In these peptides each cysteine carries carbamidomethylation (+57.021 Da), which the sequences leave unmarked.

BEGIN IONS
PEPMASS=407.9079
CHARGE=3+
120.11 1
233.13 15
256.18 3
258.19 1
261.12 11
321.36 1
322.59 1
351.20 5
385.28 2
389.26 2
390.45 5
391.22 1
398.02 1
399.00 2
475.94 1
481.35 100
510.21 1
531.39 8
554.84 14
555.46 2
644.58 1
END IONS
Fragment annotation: 351.20 is y6++, 481.35 is y8++, 554.84 is y9++, 261.12 is b2, 399.00 is y7-H2O++, 233.13 is a2
Possible identities:
* LFFIGEAIRR (confidence 0.99)
Modifications: none
Elemental formula: C58H92N16O13
Monoisotopic mass: 1220.7030 Da
Explained intensity: 82%
Cleavages seen: 3 of 9
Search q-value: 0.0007
Protein match: Carbamoyl phosphate synthase large chain (carB, A6QGA4)
Species: Staphylococcus aureus

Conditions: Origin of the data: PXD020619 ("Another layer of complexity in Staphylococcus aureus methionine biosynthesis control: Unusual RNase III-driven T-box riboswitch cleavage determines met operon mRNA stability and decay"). Source organism: Staphylococcus aureus subsp. aureus str. Newman. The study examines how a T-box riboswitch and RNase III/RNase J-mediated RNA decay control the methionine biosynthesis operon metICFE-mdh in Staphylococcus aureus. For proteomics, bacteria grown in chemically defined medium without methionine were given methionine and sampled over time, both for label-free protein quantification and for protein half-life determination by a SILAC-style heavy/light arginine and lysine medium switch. Recorded for this sample: strain: Newman; material: cells; medium: chemically defined medium without methionine; treatment: methionine addition after methionine deprivation; dose: 10 mM methionine. Proteolytic enzyme: trypsin. Fragment tolerance: 0.5 m/z.